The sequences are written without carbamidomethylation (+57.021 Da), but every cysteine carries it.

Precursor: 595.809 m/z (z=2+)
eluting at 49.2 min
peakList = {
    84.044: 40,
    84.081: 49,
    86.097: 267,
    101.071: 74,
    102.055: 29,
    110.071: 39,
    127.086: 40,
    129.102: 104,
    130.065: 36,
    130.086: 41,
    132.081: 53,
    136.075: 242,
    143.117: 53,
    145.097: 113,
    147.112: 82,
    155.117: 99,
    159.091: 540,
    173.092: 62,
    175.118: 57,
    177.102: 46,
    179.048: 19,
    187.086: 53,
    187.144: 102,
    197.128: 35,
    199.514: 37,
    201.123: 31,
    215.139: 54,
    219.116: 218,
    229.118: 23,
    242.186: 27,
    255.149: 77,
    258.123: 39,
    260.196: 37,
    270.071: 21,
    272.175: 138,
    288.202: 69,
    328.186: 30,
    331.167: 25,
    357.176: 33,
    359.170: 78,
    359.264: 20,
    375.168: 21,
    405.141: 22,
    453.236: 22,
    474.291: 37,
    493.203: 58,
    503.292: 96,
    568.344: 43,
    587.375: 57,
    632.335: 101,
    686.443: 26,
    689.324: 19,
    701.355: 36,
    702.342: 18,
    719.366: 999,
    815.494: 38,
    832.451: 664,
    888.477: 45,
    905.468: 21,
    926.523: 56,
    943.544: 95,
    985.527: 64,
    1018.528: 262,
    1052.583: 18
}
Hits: {"TAWLSETNLR": 0.99}
PTMs: none
Formula: C52H83N15O17
Intensity explained: 58%
Bonds covered: 7 of 9
Measured neutral mass: 1189.603 Da
Peak assignments:
| m/z | ion |
|---|---|
| 84.044 | E-H2O immonium |
| 86.097 | L/I immonium |
| 102.055 | E immonium |
| 145.097 | a2 |
| 159.091 | W immonium |
| 173.092 | b2 |
| 175.118 | y1 |
| 201.123 | LS internal |
| 258.123 | AW internal |
| 288.202 | y2 |
| 359.170 | b3 |
| 503.292 | y4 |
| 632.335 | y5 |
| 701.355 | y6-H2O |
| 702.342 | y6-NH3 |
| 719.366 | y6 |
| 832.451 | y7 |
| 1018.528 | y8 |

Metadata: The sample was taken from Schistosoma mansoni. Conditions of this sample: material: esophageal fragment of adult worm; time: adult, 45 days after mouse infection. The peptides come from proteins digested with trypsin. Which instrument? Q Exactive HF.